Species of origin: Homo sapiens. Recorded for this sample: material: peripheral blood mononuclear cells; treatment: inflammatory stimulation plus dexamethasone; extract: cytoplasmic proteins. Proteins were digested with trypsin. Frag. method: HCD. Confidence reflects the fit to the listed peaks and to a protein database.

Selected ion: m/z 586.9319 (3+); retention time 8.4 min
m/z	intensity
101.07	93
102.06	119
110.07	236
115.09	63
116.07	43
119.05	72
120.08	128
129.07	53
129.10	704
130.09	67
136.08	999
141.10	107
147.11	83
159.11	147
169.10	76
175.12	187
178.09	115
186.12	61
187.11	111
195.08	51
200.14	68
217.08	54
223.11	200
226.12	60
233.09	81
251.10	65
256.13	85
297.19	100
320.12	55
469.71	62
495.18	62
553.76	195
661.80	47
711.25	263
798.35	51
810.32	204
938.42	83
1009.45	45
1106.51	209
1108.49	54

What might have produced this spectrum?
YSSVSEPAKVSEC[Carbamidomethyl]C[Carbamidomethyl]R
Estimated probability: 0.99

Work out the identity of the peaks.
imm(E) at 102.06 | imm(Y) at 136.08 | PA-CO internal at 141.10 | SV-CO internal at 159.11 | PA internal at 169.10 | y1 at 175.12 | SV internal at 187.11 | AK internal at 200.14 | SE internal at 217.08 | a2 at 223.11 | b2-H2O at 233.09 | b2 at 251.10 | PAK internal at 297.19 | b3-H2O at 320.12 | y7++ at 469.71 | y3 at 495.18 | y9++ at 553.76 | y11++ at 661.80 | y5 at 711.25 | y14++ at 798.35 | y6 at 810.32 | y7 at 938.42 | y8 at 1009.45 | y9 at 1106.51